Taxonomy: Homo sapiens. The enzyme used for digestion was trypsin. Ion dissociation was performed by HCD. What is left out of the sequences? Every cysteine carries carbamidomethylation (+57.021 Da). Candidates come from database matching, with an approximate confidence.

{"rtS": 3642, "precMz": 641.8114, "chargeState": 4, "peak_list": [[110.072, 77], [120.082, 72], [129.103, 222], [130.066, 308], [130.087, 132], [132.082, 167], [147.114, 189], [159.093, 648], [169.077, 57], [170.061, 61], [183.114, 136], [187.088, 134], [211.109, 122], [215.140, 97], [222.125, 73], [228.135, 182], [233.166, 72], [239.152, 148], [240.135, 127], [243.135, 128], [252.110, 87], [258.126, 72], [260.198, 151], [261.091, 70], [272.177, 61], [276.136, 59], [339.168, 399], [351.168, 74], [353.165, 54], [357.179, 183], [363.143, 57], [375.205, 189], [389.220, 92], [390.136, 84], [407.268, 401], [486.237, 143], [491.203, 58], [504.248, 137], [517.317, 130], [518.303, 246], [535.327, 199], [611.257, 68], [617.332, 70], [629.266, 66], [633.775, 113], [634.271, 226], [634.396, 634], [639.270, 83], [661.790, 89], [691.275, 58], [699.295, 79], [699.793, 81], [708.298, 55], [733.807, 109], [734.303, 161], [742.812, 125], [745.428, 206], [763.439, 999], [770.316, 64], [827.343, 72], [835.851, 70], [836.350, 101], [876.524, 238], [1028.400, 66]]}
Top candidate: QKMEEMQQHNMSWIEVQFLK (90%)
Chemical formula: C112H174N30O33S3
Intensity explained: 75%
Cleavages seen: 8 of 19
Protein match: E3 ubiquitin-protein ligase ARIH1 (ARIH1, Q9Y4X5)
Protein positions: 440-459
Protein's organism: Homo sapiens
Measured neutral mass: 2563.216 Da
Stretches of unproven order: Q1-M11, S12-W13
Matched peaks:
mz,ion
110.072,imm. H
120.082,imm. F
129.103,y1-H2O
130.087,y1-NH3
147.114,y1
159.093,imm. W
215.140,internal-IE-CO
228.135,internal-VQ
239.152,b2-H2O
240.135,b2-NH3
243.135,internal-IE
252.110,internal-HN
260.198,y2
261.091,internal-ME
276.136,internal-QF
339.168,internal-EVQ-H2O
357.179,internal-EVQ
375.205,internal-VQF
389.220,internal-QFL
390.136,internal-MEE
407.268,y3
504.248,internal-EVQF
517.317,y4-H2O
518.303,y4-NH3
535.327,y4
629.266,b5-NH3
633.775,b10-H2O(2+)
634.271,b10-NH3(2+)
634.396,y5
699.295,b11-H2O(2+)
699.793,b11-NH3(2+)
708.298,b11(2+)
742.812,b12-H2O(2+)
745.428,y6-H2O
763.439,y6
835.851,b13-H2O(2+)
836.350,b13-NH3(2+)
876.524,y7